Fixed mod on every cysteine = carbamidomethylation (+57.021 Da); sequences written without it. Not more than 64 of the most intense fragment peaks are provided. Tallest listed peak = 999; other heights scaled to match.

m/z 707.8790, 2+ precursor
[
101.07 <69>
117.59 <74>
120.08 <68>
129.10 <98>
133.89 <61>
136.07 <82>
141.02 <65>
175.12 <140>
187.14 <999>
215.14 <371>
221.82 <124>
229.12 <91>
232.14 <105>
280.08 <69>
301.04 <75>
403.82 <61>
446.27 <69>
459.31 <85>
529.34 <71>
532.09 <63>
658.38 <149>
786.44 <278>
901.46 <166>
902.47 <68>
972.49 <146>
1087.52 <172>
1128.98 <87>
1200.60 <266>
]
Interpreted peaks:
ion	m/z
y(1) +R	175.12
y(2) +G	232.14
y(5) +ALL	529.34
y(6) +E	658.38
y(8) +GA	786.44
y(9) +N(+0.98)	901.46
y(10) +A	972.49
y(11) +D	1087.52
y(12) +L	1200.60
b(2) +TI	215.14
a(2)	187.14
LD internal	229.12
Shortlist:
1. TILDAN(+0.98)GAEALLGR | very strong, 99%
PTMs: deamidation on N6 | Elemental formula: C60H103N17O22 | Share of listed intensity explained: 71% | Backbone bonds with an ion: 9 of 13 | From protein: DNA translocase FtsK 2 (ftsK, A0A0K2G7I9) | Protein's organism: Nitrospira moscoviensis

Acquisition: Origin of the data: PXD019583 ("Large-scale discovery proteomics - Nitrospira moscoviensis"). The sample material stems from Nitrospira moscoviensis. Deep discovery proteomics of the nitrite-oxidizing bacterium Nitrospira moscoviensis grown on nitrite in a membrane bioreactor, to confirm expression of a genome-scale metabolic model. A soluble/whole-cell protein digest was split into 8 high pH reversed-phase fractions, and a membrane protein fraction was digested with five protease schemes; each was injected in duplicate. Enzymatic digestion was performed using trypsin. MS used: Q Exactive.